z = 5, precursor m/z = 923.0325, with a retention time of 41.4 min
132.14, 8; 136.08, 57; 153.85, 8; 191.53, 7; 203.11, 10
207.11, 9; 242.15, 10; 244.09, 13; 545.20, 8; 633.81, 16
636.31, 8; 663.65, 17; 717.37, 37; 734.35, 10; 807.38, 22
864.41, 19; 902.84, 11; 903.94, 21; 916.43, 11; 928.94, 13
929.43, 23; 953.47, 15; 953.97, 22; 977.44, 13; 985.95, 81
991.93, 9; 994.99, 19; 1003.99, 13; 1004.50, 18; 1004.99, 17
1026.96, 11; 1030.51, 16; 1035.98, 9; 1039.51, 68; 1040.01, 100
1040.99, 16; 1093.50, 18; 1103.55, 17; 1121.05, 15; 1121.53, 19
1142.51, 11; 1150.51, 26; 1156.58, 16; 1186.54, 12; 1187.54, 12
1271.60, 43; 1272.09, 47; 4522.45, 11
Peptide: LQDEGKNPFEITRYDVTAYADDVNENFEAYEEKPVSMAGR [strong]
Matched intensity: 68%; Bond coverage: 15 of 39; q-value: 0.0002; Residues whose order the peaks leave open: L1-Q2, D3-I11, T12-D15, D21-V23, F27-A29, E31-K33, P34-R40
Annotation:
136.08  imm. Y
242.15  b2+
244.09  int QD
633.81  y11++
636.31  b11++
717.37  y7+
807.38  y14++
864.41  y15++
903.94  b15++
928.94  y16++
929.43  y16++ iso1
953.47  b16++
953.97  b16++ iso1
977.44  y17-NH3++
985.95  y17++
994.99  b17-H2O++
1003.99  b17++
1004.50  b17++ iso1
1026.96  y18-NH3++
1030.51  b18-H2O++
1039.51  b18++
1040.01  b18++ iso1
1103.55  y10+
1121.05  b19++
1150.51  y20++
1156.58  b20++

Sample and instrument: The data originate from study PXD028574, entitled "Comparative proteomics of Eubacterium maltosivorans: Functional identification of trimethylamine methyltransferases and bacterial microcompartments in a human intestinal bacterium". The sample comes from Eubacterium maltosivorans. Cell pellets were sonicated, reduced (DTT), denatured (urea), alkylated (acrylamide), cleaned up by PAC on speedbeads, trypsin-digested overnight; peptides analysed by nanoLC-MS/MS on an Orbitrap Exploris 480. Recorded for this sample: material: cells; medium: basal medium with 2.5 g/L peptone and 2.5 g/L yeast extract; time: late exponential phase. The digestion used trypsin. Acquired on Orbitrap Exploris 480 with HCD.